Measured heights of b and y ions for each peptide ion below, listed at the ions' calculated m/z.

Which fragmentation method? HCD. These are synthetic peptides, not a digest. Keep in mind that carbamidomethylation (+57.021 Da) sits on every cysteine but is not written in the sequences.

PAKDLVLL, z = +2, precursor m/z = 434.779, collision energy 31
132.102	67	y_1
169.097	14	b_2
245.186	71	y_2
263.155	7	b_5 2+
297.192	41	b_3
312.689	19	b_6 2+
369.231	5	b_7 2+
412.219	35	b_4
525.303	63	b_5
624.372	100	b_6
700.460	7	y_6
737.456	27	b_7
771.497	5	y_7

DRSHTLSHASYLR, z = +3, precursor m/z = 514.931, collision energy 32
175.119	38	y_1
248.617	8	b_4 2+
272.135	5	b_2
288.203	6	y_2
299.141	28	b_5 2+
355.683	7	b_6 2+
373.701	49	y_6 2+
399.199	12	b_7 2+
417.217	20	y_7 2+
451.266	8	y_3
467.728	20	b_8 2+
473.759	5	y_8 2+
496.226	19	b_4
503.247	19	b_9 2+
524.283	5	y_9 2+
538.298	59	y_4
546.763	5	b_10 2+
597.274	13	b_5
609.336	100	y_5
636.328	6	y_11 2+
710.358	20	b_6
746.394	24	y_6
797.390	24	b_7
833.426	29	y_7
946.510	4	y_8

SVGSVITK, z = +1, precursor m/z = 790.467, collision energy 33
147.113	40	y_1
187.108	34	b_2
244.129	49	b_3
248.160	79	y_2
331.161	69	b_4
361.245	100	y_3
430.230	63	b_5
460.313	27	y_4
543.314	10	b_6
547.345	12	y_5
604.366	53	y_6
644.361	8	b_7

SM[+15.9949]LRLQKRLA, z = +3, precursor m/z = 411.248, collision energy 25
235.075	6	b_2
252.634	2	b_4 2+
359.240	2	y_3
373.205	1	b_6 2+
442.793	11	y_7 2+
487.335	8	y_4
499.335	100	y_8 2+
504.260	1	b_4
572.853	21	y_9 2+
615.394	2	y_5
617.344	1	b_5
728.478	2	y_6

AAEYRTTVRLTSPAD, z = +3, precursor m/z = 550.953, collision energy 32
134.045	27	y_1
143.081	4	b_2
302.135	6	y_3
524.780	2	b_9 2+
631.846	5	b_11 2+
675.362	100	b_12 2+
690.367	4	y_12 2+
723.889	4	b_13 2+
754.889	9	y_13 2+
759.400	45	y_7
790.407	3	y_14 2+

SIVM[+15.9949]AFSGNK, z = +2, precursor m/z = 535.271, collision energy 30
147.113	6	y_1
201.123	73	b_2
261.156	6	y_2
300.192	21	b_3
385.679	10	y_7 2+
405.209	24	y_4
435.213	67	y_8 2+
447.227	6	b_4
491.755	3	y_9 2+
518.264	3	b_5
552.278	30	y_5
623.315	76	y_6
770.350	78	y_7
869.419	100	y_8

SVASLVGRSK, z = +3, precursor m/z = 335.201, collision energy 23
147.113	11	y_1
187.108	26	b_2
258.145	3	b_3
273.672	4	y_5 2+
330.214	26	y_6 2+
373.730	27	y_7 2+
409.248	100	y_8 2+
447.267	43	y_4
458.782	4	y_9 2+
546.336	53	y_5
557.329	9	b_6
659.420	18	y_6
746.452	5	y_7

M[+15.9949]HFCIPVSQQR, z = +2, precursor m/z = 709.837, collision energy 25
175.119	4	y_1
285.102	54	b_2
303.178	1	y_2
431.236	2	y_3
432.170	26	b_3
518.268	12	y_4
592.201	14	b_4
617.337	3	y_5
636.319	13	y_10 2+
705.285	41	b_5
714.389	100	y_6
827.473	16	y_7
901.406	6	b_7
987.504	41	y_8
1134.572	55	y_9
1271.631	1	y_10